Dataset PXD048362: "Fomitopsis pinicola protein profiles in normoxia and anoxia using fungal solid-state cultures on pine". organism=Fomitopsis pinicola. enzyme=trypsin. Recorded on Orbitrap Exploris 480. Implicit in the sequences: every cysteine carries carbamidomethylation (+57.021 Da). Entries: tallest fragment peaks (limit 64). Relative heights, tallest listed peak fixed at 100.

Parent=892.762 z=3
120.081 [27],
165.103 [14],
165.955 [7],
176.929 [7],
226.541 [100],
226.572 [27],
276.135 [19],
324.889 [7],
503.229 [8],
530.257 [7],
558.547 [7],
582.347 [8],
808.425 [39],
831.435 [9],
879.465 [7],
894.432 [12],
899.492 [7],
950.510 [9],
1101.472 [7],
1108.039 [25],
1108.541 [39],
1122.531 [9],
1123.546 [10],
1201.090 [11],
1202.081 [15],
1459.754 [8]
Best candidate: FQADPEAFEREYTAAAAPEAPAAPR
Chance of being right: 0.90
Modifications: none; Elemental formula: C119H174N32O39; Theoretical neutral mass: 2675.2616 Da; Intensity explained: 41%; Backbone bonds with an ion: 6 of 24; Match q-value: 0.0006; Protein: Eukaryotic translation initiation factor 3 subunit C (NIP1, S8FND6); Position in protein: 184-208
Matched peaks: 808.43 [y8] | 1108.54 [y21++ iso1] | 120.08 [imm F] | 1108.04 [y21++] | 276.14 [b2] | 1201.09 [y23++] | 950.51 [y10] | 582.35 [y6] | 879.47 [y9]